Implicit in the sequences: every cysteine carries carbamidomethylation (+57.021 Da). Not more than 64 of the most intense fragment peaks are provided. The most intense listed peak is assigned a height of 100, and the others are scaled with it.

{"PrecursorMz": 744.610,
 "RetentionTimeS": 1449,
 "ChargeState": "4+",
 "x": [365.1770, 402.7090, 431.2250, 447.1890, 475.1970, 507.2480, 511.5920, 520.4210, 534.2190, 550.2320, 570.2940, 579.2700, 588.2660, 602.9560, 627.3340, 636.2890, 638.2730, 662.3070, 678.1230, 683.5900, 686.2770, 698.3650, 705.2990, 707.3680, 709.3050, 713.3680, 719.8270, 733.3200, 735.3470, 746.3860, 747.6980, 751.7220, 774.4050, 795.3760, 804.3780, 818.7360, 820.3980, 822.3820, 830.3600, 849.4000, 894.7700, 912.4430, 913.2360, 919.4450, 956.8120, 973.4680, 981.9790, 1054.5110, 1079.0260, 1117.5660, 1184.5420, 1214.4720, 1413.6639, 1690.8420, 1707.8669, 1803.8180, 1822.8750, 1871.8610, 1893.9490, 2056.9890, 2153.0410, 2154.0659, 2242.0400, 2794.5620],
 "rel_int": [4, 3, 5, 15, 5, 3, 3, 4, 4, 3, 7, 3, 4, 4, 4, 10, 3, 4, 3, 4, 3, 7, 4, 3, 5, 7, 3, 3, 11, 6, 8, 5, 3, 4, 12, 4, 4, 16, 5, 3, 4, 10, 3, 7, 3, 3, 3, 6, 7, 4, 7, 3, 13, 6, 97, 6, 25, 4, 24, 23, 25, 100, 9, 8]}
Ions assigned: 698.37 y13^2+; 1707.87 y16 +PNT; 1822.88 y17 +D; 1893.95 y18 +A; 2056.99 y19 +Y; 2154.07 y20 +P; 747.70 y21^3+ +S; 818.74 y24^3+ +GGV; 579.27 b5; 636.29 b6 +G; 735.35 b7 +V; 822.38 b8 +S; 919.45 b9 +P; 1690.84 y16-NH3; 804.38 b8-H2O; 447.19 PYAD internal
Match: FLCTGGVSPYADPNTCRGDSGGPLIVHK
Chance of being right: 90%
Intensity explained: 60% | Bonds covered: 10 of 27 | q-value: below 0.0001

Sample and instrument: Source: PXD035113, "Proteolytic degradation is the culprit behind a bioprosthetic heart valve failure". Taxon: Homo sapiens. Enzymatic digestion was performed using trypsin. The mass spectrometer was maXis.